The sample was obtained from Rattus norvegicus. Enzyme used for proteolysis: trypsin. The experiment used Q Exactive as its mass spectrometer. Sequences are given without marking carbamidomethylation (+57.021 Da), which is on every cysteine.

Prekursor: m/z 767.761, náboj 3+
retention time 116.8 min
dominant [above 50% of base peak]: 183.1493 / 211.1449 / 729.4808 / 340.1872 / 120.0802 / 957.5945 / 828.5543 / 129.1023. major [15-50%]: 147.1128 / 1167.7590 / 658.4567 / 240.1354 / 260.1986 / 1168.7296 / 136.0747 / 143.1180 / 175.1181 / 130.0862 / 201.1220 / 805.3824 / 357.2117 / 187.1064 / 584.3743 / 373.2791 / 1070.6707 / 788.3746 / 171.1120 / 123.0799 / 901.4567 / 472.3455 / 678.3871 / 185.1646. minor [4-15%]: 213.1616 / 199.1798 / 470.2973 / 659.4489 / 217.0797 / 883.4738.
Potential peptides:
1. VSAQNTFGISEPLEVASVVIIK, 99%
Elemental formula: C104H173N25O33
Explained intensity: 78%
Protein match: Titin (Ttn, A0A8I5ZUN3)
Taxon: Rattus norvegicus
Measured neutral mass: 2300.261 Da
Marked peaks: y_1+ +K 147.1128; y_2+ +I 260.1986; y_3+ +I 373.2791; y_4+ +V 472.3455; y_6+ +SV 658.4567; y_7+ +A 729.4808; y_8+ +V 828.5543; y_9+ +E 957.5945; y_10+ +L 1070.6707; y_11++ +P 584.3743; b_2+ +VS 187.1064; b_8+ 805.3824; y_1-H2O+ 129.1023; y_1-NH3+ 130.0862; y_9-H2O++ 470.2973; b_3-H2O+ 240.1354; b_9-NH3+ 901.4567; int. GI-CO 143.1180; int. GI 171.1120; int. PL-CO 183.1493; int. IS 201.1220; int. PL 211.1449; int. SE 217.0797; int. EPL 340.1872; int. VASV 357.2117; imm F 120.0802